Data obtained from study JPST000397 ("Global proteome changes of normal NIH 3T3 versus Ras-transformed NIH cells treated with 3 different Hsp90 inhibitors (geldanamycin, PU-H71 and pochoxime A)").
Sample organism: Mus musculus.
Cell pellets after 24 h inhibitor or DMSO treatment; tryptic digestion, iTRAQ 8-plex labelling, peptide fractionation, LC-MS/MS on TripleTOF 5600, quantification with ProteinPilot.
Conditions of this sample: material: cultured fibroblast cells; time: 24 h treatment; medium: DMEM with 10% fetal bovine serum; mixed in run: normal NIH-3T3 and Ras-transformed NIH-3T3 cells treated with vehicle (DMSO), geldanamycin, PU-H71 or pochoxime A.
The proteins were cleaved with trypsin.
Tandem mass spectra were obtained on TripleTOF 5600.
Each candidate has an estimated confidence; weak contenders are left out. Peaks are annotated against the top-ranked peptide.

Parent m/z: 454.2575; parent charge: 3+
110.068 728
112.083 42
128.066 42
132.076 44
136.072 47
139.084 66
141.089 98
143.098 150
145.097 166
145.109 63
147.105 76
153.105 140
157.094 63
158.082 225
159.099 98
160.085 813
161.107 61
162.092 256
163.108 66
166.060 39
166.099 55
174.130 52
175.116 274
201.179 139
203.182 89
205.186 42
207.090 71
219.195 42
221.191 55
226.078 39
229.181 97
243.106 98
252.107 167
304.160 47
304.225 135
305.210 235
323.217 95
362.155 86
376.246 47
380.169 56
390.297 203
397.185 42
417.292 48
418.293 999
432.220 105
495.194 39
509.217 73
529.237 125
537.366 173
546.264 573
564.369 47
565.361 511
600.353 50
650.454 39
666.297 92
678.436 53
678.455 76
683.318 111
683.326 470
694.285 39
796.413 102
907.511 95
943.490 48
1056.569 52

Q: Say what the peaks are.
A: 175.12 -> y_1+ | 304.16 -> y_2+ | 432.22 -> y_3+ | 546.26 -> y_4+ | 683.33 -> y_5+ | 796.41 -> y_6+ | 943.49 -> y_7+ | 418.29 -> b_1+ | 565.36 -> b_2+ | 678.46 -> b_3+ | 529.24 -> y_4-NH3+ | 666.30 -> y_5-NH3+ | 390.30 -> a_1+ | 537.37 -> a_2+ | 650.45 -> a_3+ | 252.11 -> int(HN) | 380.17 -> int(HNQ) | 110.07 -> imm H | 305.21 -> tag ion

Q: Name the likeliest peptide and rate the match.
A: (+304.21)-LFIHNQER - 99%

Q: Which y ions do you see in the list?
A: y1, y2, y3, y4, y5, y6 and y7.

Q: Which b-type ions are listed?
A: b1, b2 and b3.

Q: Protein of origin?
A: Procollagen-lysine,2-oxoglutarate 5-dioxygenase 1 (Plod1, Q9R0E2), residues 321 to 328 (not unique: other genes encoding it, 1).